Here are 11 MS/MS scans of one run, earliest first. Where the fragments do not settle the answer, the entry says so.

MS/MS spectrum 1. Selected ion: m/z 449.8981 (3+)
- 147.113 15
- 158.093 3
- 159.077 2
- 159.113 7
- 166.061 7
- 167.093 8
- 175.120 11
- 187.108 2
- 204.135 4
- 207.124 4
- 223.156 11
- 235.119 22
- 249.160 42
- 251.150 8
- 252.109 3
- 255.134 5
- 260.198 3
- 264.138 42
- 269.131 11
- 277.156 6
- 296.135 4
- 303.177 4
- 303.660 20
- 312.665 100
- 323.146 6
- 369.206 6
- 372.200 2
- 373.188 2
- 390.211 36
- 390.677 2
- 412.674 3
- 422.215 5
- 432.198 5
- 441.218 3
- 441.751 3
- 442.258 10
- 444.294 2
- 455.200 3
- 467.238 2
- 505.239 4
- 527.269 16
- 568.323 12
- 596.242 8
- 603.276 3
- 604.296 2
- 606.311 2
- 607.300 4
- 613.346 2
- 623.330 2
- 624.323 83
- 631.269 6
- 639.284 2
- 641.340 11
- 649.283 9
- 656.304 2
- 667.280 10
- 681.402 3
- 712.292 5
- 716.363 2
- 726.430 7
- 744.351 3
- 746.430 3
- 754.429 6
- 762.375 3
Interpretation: H[+57.0215]TQGDALGGHAVK (25%)
Neutral mass: 1346.672 Da
Identified fragments:
y1 147.113
y6 568.323
b6 667.280
b5 596.242
a1 167.093
y3++ 159.113
b2 296.135
y7 681.402
a6 639.284

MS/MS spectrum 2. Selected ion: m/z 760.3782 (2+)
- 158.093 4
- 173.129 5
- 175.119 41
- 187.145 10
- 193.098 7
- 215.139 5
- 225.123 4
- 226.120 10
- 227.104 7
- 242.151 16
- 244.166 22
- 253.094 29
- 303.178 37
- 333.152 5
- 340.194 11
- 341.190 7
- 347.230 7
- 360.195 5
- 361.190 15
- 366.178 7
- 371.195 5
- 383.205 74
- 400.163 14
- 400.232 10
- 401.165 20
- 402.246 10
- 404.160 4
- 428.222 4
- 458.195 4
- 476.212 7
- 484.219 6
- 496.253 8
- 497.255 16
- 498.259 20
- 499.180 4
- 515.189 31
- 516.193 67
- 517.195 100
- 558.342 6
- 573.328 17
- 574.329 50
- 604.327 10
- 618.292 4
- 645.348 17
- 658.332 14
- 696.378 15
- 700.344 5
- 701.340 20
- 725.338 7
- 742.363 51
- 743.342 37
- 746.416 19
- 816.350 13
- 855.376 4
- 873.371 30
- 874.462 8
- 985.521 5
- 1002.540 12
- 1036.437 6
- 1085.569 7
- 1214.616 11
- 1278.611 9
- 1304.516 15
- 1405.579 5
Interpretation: LQEM[+15.9949]QQTSGVGAVR (90%)
Error: -2.8 ppm; Backbone bonds with an ion: 8 of 13; Species: Bombyx mori; Neutral mass: 1518.742 Da
Identified fragments:
y1 175.119
y8 746.416
b2 242.151
y10 1002.540
y12-CH4SO 1214.616
y4 402.246
y12 1278.611
y9 874.462
y11-CH4SO 1085.569
y6 558.342
b3 371.195
y10-NH3 985.521
b2-NH3 225.123
y1-NH3 158.093

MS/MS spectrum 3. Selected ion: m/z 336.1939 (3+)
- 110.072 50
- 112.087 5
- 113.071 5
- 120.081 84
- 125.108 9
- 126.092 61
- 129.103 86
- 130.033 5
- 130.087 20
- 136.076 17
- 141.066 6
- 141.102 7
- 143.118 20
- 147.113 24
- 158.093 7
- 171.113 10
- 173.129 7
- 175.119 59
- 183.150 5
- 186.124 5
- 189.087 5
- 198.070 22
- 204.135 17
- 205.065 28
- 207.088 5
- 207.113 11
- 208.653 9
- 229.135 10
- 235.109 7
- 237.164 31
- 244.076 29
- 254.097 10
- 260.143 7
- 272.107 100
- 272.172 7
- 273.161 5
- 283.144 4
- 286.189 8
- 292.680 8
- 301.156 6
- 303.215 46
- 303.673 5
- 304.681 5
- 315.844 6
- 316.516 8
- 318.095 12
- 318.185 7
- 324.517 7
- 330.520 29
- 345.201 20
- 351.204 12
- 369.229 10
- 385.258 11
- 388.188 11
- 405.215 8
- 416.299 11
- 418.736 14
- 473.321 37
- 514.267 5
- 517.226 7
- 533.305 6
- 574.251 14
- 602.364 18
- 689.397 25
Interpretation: [+42.0106]-KFSEGLKR (90%)
Error: -0.9 ppm; Backbone bonds with an ion: 7 of 7; Neutral mass: 1005.560 Da
Identified fragments:
imm F 120.081
y1 175.119
y2 303.215
y4 473.321
y4++ 237.164
p-NH3+++ 330.520
y6 689.397
a1 143.118
y6++ 345.201
y5 602.364
y7++ 418.736
b5-NH3 574.251
internal-FS-CO 207.113
y3 416.299
b3-NH3 388.188
b1 171.113
y3++ 208.653
y5-H2O++ 292.680
b3 405.215
y2-NH3 286.189
b4-NH3 517.226
internal-FS 235.109
y1-NH3 158.093
b2 318.185
b2-NH3 301.156
imm R-NH3 112.087

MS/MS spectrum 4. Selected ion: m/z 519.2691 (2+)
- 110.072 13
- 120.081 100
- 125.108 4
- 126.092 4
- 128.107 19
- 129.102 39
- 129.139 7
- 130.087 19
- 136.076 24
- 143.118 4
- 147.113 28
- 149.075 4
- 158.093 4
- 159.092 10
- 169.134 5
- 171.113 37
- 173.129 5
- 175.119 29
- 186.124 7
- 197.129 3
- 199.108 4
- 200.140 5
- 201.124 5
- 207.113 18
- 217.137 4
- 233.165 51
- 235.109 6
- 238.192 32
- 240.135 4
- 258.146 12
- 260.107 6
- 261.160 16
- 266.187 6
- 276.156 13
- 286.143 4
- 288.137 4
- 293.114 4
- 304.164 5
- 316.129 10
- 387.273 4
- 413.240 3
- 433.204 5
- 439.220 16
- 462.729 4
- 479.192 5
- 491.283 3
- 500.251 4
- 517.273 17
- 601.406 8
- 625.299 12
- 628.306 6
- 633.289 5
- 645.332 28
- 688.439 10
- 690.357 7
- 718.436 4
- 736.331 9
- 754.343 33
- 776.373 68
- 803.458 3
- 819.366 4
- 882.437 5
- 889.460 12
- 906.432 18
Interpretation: [+42.0106]-IKEWYEK (90%)
Error: +0.7 ppm; Backbone bonds with an ion: 6 of 6; Species: Homo sapiens; Neutral mass: 1036.524 Da
Identified fragments:
y1-H2O 129.102
y5 754.343
y1 147.113
imm Y 136.076
y1-NH3 130.087
a1 128.107
y3 439.220
y2 276.156
y4 625.299
y2-H2O 258.146
imm W 159.092
y5-H2O 736.331
b2-H2O 266.187
y6 882.437
y6-NH3++ 433.204
internal-EWY 479.192
b3 413.240

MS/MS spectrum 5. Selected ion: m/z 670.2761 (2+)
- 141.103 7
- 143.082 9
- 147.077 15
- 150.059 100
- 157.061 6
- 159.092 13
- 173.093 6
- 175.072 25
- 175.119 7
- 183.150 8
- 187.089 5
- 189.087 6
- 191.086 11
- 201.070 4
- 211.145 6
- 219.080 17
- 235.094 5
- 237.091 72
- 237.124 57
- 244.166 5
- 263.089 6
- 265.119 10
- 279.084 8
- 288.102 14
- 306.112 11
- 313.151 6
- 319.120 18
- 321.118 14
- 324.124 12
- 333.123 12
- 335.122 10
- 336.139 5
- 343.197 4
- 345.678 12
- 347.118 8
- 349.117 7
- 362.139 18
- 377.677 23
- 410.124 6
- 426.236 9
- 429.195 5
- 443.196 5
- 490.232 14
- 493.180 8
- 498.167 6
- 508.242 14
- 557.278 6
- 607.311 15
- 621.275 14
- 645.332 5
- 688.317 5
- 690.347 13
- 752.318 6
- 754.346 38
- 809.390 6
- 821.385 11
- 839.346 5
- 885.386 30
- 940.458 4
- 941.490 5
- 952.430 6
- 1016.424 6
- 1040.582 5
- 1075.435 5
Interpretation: TYKDVM[+15.9949]MMSSM (98%)
Error: +3.6 ppm; Backbone bonds with an ion: 8 of 10; Neutral mass: 1338.538 Da
Identified fragments:
y1 150.059
y2 237.091
a2 237.124
b6 754.346
b7 885.386
internal-SS 175.072
b6++ 377.677
internal-DVM[+15.9949] 362.139
y2-H2O 219.080
internal-SS-CO 147.077
b5 607.311
b4 508.242
b4-H2O 490.232
b6-CH4SO 690.347
y3 324.124
b7-CH4SO 821.385
y3-H2O 306.112
b2 265.119
internal-DVM[+15.9949]M 493.180
internal-M[+15.9949]M 279.084
internal-MM 263.089
b8 1016.424
internal-SS-H2O 157.061
b8-CH4SO 952.430
internal-M[+15.9949]MM 410.124
internal-MM-CO 235.094
b7++ 443.196
y9 1075.435
internal-KDV 343.197

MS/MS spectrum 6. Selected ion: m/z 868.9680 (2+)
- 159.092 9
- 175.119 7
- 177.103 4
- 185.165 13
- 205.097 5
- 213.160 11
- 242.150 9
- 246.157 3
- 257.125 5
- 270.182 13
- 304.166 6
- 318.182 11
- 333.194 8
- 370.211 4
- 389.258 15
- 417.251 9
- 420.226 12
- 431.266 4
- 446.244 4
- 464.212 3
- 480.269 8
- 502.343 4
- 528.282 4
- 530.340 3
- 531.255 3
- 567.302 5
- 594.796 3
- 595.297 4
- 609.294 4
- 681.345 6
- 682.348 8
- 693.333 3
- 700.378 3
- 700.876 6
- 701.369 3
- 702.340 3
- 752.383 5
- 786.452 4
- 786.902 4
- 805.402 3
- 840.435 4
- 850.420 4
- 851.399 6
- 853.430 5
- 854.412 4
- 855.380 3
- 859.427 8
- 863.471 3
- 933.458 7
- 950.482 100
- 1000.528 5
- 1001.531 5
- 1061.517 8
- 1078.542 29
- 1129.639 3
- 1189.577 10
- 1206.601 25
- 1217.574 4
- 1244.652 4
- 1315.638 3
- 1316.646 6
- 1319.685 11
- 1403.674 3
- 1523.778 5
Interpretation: LVGFLQQPTANSPHAR picked at isotope +1 (99%)
Backbone bonds with an ion: 13 of 15; Neutral mass: 1735.921 Da (M+1 peak)
Identified fragments:
y9 950.482
y10 1078.542
y11 1206.601
a4 389.258
a2 185.165
b3 270.182
internal-GFL 318.182
b2 213.160
y12 1319.685
y11-NH3 1189.577
internal-LQ 242.150
b4 417.251
y4 480.269
y10-NH3 1061.517
y6 M+1 682.348
y1 175.119
y9-NH3 933.458
internal-VGF 304.166
y6 681.345
internal-GF 205.097
y14 1523.778
internal-QQ 257.125
y7 752.383
y8 853.430
y5 567.302
a5 502.343
y11-H2O++ M+1 595.297
b7 786.452
internal-LQQ 370.211
internal-GF-CO 177.103
internal-GFLQ 446.244
b5 530.340
y11-H2O++ 594.796
y2 246.157

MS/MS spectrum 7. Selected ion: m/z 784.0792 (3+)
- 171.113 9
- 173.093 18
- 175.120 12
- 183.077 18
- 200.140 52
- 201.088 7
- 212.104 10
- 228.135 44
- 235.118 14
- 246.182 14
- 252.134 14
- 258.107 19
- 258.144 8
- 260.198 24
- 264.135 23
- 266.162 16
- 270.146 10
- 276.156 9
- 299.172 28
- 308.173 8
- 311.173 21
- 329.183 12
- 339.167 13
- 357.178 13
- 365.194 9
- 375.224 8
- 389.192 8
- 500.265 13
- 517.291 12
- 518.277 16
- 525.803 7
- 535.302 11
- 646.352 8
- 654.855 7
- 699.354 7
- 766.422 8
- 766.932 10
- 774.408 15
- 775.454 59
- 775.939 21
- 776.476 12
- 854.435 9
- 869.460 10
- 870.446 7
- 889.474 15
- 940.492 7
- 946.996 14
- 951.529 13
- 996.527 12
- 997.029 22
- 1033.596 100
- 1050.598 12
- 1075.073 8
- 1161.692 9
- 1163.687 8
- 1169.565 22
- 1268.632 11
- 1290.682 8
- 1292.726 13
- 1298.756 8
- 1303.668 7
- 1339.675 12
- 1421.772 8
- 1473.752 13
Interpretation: EAGVVGKPHPEDDELPTAFIVK picked at isotope +2 (90%)
Backbone bonds with an ion: 7 of 21; Species: Bombyx mori; Neutral mass: 2349.216 Da (M+2 peak)
Identified fragments:
y18++ M+1 997.029
b3 258.107
a2 173.093
b2-H2O 183.077
y2 246.182
y17++ 946.996
y13 1473.752
b4-H2O 339.167
b4 357.178
y18++ 996.527
a4 329.183
y15++ 854.435
b2 201.088

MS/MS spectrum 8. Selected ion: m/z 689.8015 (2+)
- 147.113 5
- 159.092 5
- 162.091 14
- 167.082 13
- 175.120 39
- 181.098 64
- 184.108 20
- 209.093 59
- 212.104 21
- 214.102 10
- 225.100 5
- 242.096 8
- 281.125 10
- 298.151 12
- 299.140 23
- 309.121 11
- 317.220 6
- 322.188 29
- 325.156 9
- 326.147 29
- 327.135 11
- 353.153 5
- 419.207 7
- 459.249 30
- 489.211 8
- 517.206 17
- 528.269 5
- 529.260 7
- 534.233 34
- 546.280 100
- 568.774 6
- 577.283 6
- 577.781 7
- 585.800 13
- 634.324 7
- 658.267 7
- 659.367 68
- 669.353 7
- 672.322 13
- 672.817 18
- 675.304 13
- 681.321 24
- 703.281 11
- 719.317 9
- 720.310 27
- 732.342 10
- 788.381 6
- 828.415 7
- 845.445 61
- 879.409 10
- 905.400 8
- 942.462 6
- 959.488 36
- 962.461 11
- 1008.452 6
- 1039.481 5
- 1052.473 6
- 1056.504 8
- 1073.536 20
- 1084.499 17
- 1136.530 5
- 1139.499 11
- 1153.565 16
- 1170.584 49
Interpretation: YYFWDDGN[+0.9840]GLK (60%)
Neutral mass: 1377.588 Da
Identified fragments:
a2 299.140
b2-H2O 309.121
b2 327.135
y7 719.317
y8 905.400
y3 317.220
y9 1052.473
imm W 159.092
y1 147.113

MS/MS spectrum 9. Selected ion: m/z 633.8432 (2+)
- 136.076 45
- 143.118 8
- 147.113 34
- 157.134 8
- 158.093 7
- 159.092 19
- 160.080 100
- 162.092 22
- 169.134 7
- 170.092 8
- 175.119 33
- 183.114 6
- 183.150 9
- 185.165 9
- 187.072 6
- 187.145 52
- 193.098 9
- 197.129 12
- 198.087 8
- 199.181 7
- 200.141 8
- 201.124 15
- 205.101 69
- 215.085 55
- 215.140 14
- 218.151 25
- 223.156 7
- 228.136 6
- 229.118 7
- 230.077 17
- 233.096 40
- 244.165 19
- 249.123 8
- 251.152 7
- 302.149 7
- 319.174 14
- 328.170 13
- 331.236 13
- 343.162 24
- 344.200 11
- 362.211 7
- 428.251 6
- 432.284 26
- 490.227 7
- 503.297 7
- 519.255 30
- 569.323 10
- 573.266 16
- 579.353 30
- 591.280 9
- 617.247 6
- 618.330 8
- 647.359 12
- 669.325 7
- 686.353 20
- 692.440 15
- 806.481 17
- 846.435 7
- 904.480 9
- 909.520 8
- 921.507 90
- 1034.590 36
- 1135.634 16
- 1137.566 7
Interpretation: MTLN[+0.9840]NIFTIAK (95%)
Error: +2.3 ppm; Backbone bonds with an ion: 10 of 10; Species: Bombyx mori; Neutral mass: 1265.672 Da
Identified fragments:
y8 921.507
a2 205.101
b2-H2O 215.085
internal-TL-CO 187.145
b2 233.096
y9 1034.590
y1 147.113
y5 579.353
y4 432.284
y2 218.151
internal-LN[+0.9840]N 343.162
internal-N[+0.9840]N 230.077
y7 806.481
y10 1135.634
y6 692.440
y2-NH3 201.124
internal-TL 215.140
y3 331.236
b3-H2O 328.170
internal-TL-H2O 197.129
internal-IFT-H2O 344.200
y8-NH3 904.480
internal-FT 249.123
y2-H2O 200.141
internal-LN[+0.9840] 229.118
internal-IFT 362.211
internal-NI 228.136

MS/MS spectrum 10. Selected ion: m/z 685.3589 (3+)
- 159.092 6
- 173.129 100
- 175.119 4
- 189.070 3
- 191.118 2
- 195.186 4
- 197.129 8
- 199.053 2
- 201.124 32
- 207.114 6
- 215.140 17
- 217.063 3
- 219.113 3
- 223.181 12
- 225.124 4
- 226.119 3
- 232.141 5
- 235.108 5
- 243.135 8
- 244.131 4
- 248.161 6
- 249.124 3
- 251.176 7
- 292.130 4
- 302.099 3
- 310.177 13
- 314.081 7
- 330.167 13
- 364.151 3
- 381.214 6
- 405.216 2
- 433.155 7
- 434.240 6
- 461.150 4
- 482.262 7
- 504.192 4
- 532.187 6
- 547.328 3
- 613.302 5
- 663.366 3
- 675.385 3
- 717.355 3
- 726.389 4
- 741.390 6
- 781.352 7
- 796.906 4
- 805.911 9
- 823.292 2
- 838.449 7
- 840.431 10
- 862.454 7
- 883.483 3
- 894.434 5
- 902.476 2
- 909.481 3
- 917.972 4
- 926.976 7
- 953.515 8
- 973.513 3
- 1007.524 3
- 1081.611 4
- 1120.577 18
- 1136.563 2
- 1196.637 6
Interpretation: SLEIEDGLDKINLMTAYK picked at isotope +1 (99%)
Backbone bonds with an ion: 13 of 17; Species: Bombyx mori; Neutral mass: 2053.055 Da (M+1 peak)
Identified fragments:
a2 173.129
b2 201.124
internal-LE-CO 215.140
b3 330.167
y2 310.177
y7 840.431
y14++ 805.911
internal-LE 243.135
y8 953.515
y16++ 926.976
y15++ 862.454
y4 482.262
y10 1196.637
internal-AY-CO 207.114
y13++ 741.390
y3 381.214
y5 613.302
internal-AY 235.108
y6 726.389
y9 1081.611
internal-DK 244.131
y16-H2O++ 917.972
internal-LE-H2O 225.124
y14-H2O++ 796.906
internal-EDG 302.099

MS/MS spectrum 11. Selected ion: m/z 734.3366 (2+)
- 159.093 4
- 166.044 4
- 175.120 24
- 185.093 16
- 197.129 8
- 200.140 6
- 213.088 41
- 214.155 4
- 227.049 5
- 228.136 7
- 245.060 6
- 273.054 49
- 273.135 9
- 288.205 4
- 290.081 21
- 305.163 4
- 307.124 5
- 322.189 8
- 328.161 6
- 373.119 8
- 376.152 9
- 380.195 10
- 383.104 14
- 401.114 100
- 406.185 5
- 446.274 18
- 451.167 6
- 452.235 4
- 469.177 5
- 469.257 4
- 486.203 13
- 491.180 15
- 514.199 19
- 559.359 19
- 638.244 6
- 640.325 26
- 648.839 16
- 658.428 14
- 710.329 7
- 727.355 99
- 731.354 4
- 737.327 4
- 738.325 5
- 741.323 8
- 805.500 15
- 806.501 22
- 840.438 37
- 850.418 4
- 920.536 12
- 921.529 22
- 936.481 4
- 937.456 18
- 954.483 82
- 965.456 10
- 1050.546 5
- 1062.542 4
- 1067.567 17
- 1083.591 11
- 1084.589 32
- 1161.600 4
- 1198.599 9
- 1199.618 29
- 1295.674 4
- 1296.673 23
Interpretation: C[+57.0215]EQ[-17.0265]INISGNFFR (75%)
Neutral mass: 1466.659 Da
Identified fragments:
b3 401.114
y6 727.355
y8 954.483
y7 840.438
y5 640.325
y1 175.120
b2 290.081
b4 514.199
y8-NH3 937.456
y9 1067.567
b3-H2O 383.104
a4 486.203
y2 322.189
a3 373.119
b6 741.323
y6-NH3 710.329
internal-IN 228.136
internal-IN-CO 200.140
y9-NH3 1050.546
y2-NH3 305.163
y3 469.257
y3-NH3 452.235

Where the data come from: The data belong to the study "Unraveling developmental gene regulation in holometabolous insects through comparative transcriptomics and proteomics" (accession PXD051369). Source species: Bombyx mori. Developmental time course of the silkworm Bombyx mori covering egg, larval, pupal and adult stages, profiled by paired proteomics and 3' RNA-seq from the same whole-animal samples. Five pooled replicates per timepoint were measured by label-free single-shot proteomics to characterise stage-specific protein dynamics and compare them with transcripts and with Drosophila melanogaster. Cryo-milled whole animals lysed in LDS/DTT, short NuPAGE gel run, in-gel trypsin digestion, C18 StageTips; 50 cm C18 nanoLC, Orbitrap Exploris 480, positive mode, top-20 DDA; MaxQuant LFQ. Sample conditions: material: whole animal; time: pupa, day 3 post-pupation; stage: pupa. Digest: trypsin. The peptide ions were fragmented by HCD; the mass spectrometer was Orbitrap Exploris 480.